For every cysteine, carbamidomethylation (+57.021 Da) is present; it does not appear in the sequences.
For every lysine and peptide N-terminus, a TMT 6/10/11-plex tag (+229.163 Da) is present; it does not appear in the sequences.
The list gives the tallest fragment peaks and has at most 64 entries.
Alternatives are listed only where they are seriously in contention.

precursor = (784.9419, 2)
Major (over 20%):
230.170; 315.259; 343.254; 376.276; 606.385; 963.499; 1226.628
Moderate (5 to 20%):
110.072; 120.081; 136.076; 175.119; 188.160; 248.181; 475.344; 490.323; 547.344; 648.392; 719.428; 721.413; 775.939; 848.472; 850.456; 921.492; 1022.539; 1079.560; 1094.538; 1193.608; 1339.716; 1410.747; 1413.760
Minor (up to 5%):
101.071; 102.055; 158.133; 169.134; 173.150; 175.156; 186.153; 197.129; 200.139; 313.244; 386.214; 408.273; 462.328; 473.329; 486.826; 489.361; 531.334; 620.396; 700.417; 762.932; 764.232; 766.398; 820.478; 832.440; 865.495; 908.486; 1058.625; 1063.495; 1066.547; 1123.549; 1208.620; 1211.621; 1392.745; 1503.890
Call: IFGTAEDMVK
Conf.: 99%
Mods: only the fixed ones
Elemental formula: C65[13C]8H119N13[15N]2O20S
Error: +0.4 ppm
Intensity explained: 74%
Bonds covered: 9 of 9
Neutral mass: 1567.869 Da
Order not shown by the fragments: none
Identified fragments:
* 230.170 = whole tag
* 376.276 = y1
* 606.385 = y3
* 343.254 = b1
* 963.499 = b7
* 1226.628 = y9
* 315.259 = a1
* 490.323 = b2
* 1094.538 = b8
* 1079.560 = y8
* 721.413 = y4
* 921.492 = y6
* 648.392 = b4
* 547.344 = b3
* 848.472 = b6
* 1193.608 = b9
* 719.428 = b5
* 475.344 = y2
* 850.456 = y5
* 775.939 = p-H2O^2
* 120.081 = imm(F)
* 1022.539 = y7
* 620.396 = a4
* 462.328 = a2
* 820.478 = a6
* 1208.620 = y9-H2O
* 1066.547 = a8
* 832.440 = y5-H2O
* 102.055 = imm(E)

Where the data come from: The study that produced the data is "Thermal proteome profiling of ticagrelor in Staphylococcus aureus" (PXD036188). The specimen is from Staphylococcus aureus. Sample details: tmt mix: ticagrelor doses and temperatures (2D thermal proteome profiling). Digestion was done with trypsin. Source instrument: Q Exactive.